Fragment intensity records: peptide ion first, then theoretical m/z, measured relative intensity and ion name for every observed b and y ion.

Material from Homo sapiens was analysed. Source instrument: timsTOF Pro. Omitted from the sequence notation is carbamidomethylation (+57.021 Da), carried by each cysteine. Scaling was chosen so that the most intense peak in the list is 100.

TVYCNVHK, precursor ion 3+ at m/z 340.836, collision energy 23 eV
284.172: 62 y2
383.240: 100 y3
410.692: 65 y6²⁺
460.226: 55 y7²⁺
497.283: 20 y4
657.314: 88 y5
820.377: 19 y6

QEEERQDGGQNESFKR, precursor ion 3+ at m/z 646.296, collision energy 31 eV
258.108: 52 b2
269.161: 62 y4²⁺
303.214: 28 y2
336.651: 44 b5²⁺
450.282: 41 y3
483.244: 26 y8²⁺
511.754: 67 y9²⁺
537.314: 39 y4
636.266: 39 b11²⁺
666.357: 52 y5
672.295: 58 b5
700.787: 46 b12²⁺
711.348: 100 y12²⁺
780.400: 12 y6
840.390: 61 y14²⁺
904.912: 62 y15²⁺
908.458: 12 y7
965.480: 33 y8
1022.501: 26 y9
1029.423: 14 b9

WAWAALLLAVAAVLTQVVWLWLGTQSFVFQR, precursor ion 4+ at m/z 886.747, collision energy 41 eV
258.124: 58 b2
303.178: 60 y2
392.211: 75 y6²⁺
444.203: 38 b3
450.246: 100 y3
515.240: 42 b4
549.314: 83 y4
586.277: 64 b5
684.857: 43 y11²⁺
696.383: 9 y5
699.361: 28 b6
741.399: 64 y12²⁺
783.415: 51 y6
812.445: 65 b7
834.438: 31 y13²⁺
883.972: 25 y14²⁺
911.473: 43 y7
925.529: 11 b8
996.567: 46 b9
997.536: 27 y16²⁺
1012.521: 10 y8
1069.542: 38 y9
1095.635: 9 b10
1182.627: 19 y10
1237.709: 34 b12
1336.778: 39 b13
1368.706: 21 y11

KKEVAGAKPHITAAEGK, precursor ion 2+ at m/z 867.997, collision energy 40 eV
333.177: 99 y3
475.251: 57 y5
485.308: 83 b4
556.345: 100 b5
576.299: 54 y6
684.404: 40 b7
689.383: 57 y7
812.499: 41 b8
923.495: 71 y9
1046.611: 14 b10
1051.589: 41 y10

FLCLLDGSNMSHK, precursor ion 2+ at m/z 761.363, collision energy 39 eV
371.204: 89 y3
421.190: 70 b3
502.244: 75 y4
534.274: 45 b4
760.341: 39 y7
762.385: 80 b6
875.368: 16 y8
988.452: 100 y9
1101.536: 64 y10
1261.566: 36 y11

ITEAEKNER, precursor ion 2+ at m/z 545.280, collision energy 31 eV
418.204: 58 y3
546.299: 41 y4
675.342: 82 y5
746.379: 100 y6
875.422: 15 y7
976.469: 74 y8

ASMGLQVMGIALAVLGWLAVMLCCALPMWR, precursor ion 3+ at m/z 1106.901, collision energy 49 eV
347.138: 8 b4
361.198: 8 y2
387.210: 13 y6²⁺
460.222: 19 b5
492.239: 11 y3
588.281: 9 b6
589.292: 100 y4
687.349: 23 b7
702.376: 17 y5
773.413: 17 y6
818.390: 23 b8
875.411: 9 b9
903.937: 4 y14²⁺
933.443: 11 y7
988.495: 18 b10
1059.533: 8 b11
1093.474: 22 y8
1172.617: 21 b12
1206.558: 15 y9
1243.654: 8 b13
1337.599: 4 y10
1342.722: 4 b14
1436.667: 7 y11
1507.704: 7 y12
1512.828: 17 b16